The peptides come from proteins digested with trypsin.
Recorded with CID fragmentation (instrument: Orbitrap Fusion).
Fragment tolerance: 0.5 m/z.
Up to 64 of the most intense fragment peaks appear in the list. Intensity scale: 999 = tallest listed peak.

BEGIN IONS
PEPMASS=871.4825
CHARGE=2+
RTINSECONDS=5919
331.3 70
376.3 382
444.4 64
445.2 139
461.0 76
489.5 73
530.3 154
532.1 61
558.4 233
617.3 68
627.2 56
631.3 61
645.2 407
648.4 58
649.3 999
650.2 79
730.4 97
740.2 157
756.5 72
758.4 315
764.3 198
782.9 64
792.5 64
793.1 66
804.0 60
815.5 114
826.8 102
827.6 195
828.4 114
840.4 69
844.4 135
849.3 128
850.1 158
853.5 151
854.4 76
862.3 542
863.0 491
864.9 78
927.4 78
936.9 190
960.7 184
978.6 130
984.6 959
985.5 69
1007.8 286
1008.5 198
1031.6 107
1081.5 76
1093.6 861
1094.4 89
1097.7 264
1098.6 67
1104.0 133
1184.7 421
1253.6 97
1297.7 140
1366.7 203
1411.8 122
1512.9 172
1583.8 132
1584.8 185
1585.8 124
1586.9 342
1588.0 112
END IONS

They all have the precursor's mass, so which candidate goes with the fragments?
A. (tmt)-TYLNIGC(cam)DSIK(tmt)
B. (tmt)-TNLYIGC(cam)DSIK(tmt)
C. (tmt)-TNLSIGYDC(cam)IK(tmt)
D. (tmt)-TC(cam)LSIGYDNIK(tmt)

C, peptide (tmt)-TNLSIGYDC(cam)IK(tmt). Ion matches (b and y): 6 for A, 11 for B, 20 for C and 7 for D.

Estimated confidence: 99%
Labelled peaks:
y1 376.3
y2 489.5
y3 649.3
y4 764.3
y5 927.4
y6 984.6
y7 1097.7
y8 1184.7
y9 1297.7
y10 1411.8
b1 331.3
b2 445.2
b3 558.4
b4 645.2
b5 758.4
b6 815.5
b7 978.6
b8 1093.6
b9 1253.6
b10 1366.7
y3-H2O 631.3
b4-H2O 627.2
b7-H2O 960.7
a3 530.3
a4 617.3
prec-H2O²⁺ 862.3
y3+i 650.2
y6+i 985.5
b8+i 1094.4
y7+i 1098.6